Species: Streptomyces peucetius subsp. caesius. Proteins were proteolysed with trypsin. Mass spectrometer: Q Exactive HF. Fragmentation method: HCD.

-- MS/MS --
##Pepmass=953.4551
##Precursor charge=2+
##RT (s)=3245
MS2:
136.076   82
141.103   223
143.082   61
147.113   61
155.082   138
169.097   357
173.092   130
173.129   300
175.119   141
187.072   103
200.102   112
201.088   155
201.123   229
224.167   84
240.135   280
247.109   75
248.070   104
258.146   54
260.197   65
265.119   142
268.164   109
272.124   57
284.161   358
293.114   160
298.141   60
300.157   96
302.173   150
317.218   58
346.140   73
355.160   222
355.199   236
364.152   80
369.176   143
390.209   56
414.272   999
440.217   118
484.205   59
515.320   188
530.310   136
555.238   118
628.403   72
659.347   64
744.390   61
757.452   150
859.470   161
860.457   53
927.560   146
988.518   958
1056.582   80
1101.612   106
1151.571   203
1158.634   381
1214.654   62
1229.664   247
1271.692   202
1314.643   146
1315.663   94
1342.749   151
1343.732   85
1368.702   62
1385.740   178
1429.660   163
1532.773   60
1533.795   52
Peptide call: EYALDYYESLEGANIR, probability 0.90
Mods: none | Monoisotopic mass: 1904.8792 Da | Explained intensity: 25% | Bond coverage: 10 of 15 | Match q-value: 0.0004 | Observed mass: 1904.896 Da | Residues whose order the peaks leave open: E1-Y2, S9-L10, G12-I15
Fragment assignments: 136.076 [imm Y], 175.119 [y1], 265.119 [a2], 293.114 [b2], 300.157 [internal ALD], 346.140 [b3-18], 364.152 [b3], 530.310 [y5], 659.347 [y6], 859.470 [y8], 988.518 [y9], 1151.571 [y10], 1314.643 [y11], 1429.660 [y12]